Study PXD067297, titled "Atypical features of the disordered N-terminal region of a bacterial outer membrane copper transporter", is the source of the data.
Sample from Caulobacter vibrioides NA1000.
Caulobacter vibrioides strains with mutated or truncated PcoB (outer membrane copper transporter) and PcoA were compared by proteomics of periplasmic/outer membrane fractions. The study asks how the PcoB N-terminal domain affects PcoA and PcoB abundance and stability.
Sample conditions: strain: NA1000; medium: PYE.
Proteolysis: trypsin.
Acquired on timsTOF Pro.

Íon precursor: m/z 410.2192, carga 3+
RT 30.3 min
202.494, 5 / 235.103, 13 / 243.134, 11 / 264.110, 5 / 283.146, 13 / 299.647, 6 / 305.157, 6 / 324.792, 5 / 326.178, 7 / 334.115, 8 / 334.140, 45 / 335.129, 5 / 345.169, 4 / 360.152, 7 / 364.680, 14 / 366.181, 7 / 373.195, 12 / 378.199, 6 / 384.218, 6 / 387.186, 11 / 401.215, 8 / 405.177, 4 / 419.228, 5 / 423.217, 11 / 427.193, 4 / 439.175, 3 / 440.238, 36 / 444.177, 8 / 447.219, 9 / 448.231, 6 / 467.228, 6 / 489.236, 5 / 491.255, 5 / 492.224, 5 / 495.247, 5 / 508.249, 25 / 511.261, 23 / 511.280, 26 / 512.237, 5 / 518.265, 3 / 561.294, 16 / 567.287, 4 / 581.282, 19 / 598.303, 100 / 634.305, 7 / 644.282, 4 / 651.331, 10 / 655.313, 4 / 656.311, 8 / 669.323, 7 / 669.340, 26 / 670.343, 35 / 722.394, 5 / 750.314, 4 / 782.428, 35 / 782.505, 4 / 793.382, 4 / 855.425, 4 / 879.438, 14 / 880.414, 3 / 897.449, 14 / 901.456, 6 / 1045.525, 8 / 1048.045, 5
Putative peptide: LAFDIASAGHAR
Confidence in the match: 99%
Modified residues: none; Matched intensity: 50%; Bonds covered: 6 of 11; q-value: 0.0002; Organism: Caulobacter vibrioides; Precursor neutral mass: 1227.636 Da
Assigned peaks: y4 440.238 | y5 511.280 | y6 598.303 | y7 669.340 | y8 782.428 | y9 897.449 | b4 447.219 | y3-NH3 366.181 | y4-NH3 423.217 | y6-NH3 581.282 | y7-H2O 651.331 | y9-H2O 879.438 | y9-NH3 880.414 | a4 419.228 | int. AFD 334.140 | int. DIAS 387.186